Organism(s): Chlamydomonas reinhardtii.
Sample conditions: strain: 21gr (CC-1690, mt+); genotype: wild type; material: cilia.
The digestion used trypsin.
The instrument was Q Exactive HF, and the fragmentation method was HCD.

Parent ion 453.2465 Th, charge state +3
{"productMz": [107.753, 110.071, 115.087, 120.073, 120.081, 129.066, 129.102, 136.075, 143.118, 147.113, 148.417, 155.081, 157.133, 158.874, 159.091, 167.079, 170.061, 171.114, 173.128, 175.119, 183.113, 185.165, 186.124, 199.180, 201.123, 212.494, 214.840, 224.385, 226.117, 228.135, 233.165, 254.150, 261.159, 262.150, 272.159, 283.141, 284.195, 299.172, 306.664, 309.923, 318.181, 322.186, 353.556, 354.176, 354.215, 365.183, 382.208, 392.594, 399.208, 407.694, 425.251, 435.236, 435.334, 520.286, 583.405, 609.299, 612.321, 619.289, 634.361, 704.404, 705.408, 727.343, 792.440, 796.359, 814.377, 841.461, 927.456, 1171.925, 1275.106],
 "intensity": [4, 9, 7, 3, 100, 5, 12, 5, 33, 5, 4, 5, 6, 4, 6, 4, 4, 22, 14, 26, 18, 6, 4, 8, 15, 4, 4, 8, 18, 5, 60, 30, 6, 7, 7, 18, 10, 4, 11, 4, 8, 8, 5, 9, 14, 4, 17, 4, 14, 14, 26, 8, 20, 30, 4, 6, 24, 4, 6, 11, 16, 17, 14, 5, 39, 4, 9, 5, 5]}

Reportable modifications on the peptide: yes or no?
No, none.

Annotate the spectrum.
y1+ +R: 175.119
y2+ +S: 262.150
y3+ +H: 399.208
y6+ +GGV: 612.321
y6++: 306.664
y7+ +D: 727.343
y8+ +S: 814.377
y8++: 407.694
y9+ +L: 927.456
b2+ +FI: 261.159
b3+ +G: 318.181
y8-H2O+: 796.359
a2+: 233.165
int(IGL): 284.195
Imm-H: 110.071
Imm-F: 120.081

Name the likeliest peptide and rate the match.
{"FIGLLSDGGVHSR": 0.99}

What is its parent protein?
phosphoglycerate mutase (2,3-diphosphoglycerate-independent) (CHLRE_06g272050v5, A8HVU5), residues 197 to 209 (not unique: other genes encoding it, 1).

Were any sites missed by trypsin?
No site was missed.

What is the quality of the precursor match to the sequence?
The computed m/z is 453.2456; the error is therefore +2.0 ppm.

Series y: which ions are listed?
y1, y2, y3, y6, y7, y8 and y9.